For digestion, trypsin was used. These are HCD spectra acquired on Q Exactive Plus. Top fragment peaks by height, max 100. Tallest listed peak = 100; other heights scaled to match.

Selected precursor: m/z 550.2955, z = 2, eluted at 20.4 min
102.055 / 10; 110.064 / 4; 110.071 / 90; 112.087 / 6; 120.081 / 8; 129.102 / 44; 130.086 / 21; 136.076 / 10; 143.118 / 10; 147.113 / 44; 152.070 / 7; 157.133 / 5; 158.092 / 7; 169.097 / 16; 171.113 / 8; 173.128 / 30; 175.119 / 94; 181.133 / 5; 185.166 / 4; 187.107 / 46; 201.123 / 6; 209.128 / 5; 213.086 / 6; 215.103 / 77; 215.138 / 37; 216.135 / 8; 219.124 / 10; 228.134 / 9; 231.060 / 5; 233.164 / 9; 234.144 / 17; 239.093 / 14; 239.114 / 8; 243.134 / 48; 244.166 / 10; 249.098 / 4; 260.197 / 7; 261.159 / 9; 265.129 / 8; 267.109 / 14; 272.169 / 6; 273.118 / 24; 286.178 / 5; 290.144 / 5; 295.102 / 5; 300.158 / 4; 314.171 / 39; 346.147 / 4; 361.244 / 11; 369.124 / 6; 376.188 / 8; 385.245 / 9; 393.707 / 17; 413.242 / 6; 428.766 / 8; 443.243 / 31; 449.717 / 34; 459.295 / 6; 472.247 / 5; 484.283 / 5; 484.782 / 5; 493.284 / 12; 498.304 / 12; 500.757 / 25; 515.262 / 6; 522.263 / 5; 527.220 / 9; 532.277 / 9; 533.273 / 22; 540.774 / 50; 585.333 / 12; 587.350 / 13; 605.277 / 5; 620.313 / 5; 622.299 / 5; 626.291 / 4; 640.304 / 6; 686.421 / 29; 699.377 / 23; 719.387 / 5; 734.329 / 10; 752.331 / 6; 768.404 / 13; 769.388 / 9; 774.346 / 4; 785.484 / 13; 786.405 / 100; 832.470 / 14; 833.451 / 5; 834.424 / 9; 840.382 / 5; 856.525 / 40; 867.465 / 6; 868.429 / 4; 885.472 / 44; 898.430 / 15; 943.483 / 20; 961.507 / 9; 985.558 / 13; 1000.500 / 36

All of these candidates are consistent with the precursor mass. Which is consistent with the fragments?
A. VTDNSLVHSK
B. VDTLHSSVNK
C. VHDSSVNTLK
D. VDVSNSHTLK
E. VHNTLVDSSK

Pick D, VDVSNSHTLK. Matched fragment ions of the b and y series: 5 for A, 7 for B, 6 for C, 15 for D and 4 for E.

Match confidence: 0.90
Ions assigned:
ion	m/z
y1	147.11
y2	260.20
y3	361.24
y4	498.30
y5	585.33
y6	699.38
y7	786.41
y7++	393.71
y8	885.47
y8++	443.24
y9	1000.50
y9++	500.76
b2	215.10
b3	314.17
b8	840.38
y1-H2O	129.10
y1-NH3	130.09
y7-H2O	768.40
y7-NH3	769.39
y8-H2O	867.47
a2	187.11
a3	286.18
TL internal	215.14
HT internal	239.11
immonium H	110.07